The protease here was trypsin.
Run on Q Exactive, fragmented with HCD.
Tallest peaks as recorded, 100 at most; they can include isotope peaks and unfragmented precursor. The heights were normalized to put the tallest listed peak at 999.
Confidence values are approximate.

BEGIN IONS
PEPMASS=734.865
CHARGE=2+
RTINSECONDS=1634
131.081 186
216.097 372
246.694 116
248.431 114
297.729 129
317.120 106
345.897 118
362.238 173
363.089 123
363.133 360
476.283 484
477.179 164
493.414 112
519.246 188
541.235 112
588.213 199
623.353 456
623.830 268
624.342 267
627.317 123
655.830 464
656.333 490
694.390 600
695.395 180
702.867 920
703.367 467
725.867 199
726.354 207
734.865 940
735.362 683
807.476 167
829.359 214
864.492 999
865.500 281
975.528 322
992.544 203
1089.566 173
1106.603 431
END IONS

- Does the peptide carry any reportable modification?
  Yes, list oxidation on M4.

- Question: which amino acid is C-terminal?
  The residue is lysine (K).

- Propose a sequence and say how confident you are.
  - SAGM(+15.99)NQGLAFGGSKK: 0.99

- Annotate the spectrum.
  131.081 [a2], 216.097 [b3], 362.238 [y3], 363.133 [b4], 476.283 [y5], 477.179 [b5], 541.235 [b6-64], 588.213 [b6-17], 623.353 [y6], 623.830 [y13-64(2+)], 627.317 [y12(2+)], 655.830 [y13(2+)], 656.333 [y13(2+)+i], 694.390 [y7], 695.395 [y7+i], 702.867 [prec-64(2+)], 703.367 [prec-64(2+)+i], 725.867 [prec-18(2+)], 726.354 [prec-17(2+)], 734.865 [prec(2+)], 735.362 [prec(2+)+i], 807.476 [y8], 829.359 [b9-17], 864.492 [y9], 865.500 [y9+i], 975.528 [y10-17], 992.544 [y10], 1089.566 [y11-17], 1106.603 [y11]

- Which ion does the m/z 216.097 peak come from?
  Assignment for m/z 216.097: b3, i.e. the first 3 residues (SAG), charge 1+.

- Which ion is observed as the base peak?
  The ion at m/z 864.492 is y9, corresponding to the last 9 residues (GLAFGGSKK), charge 1+.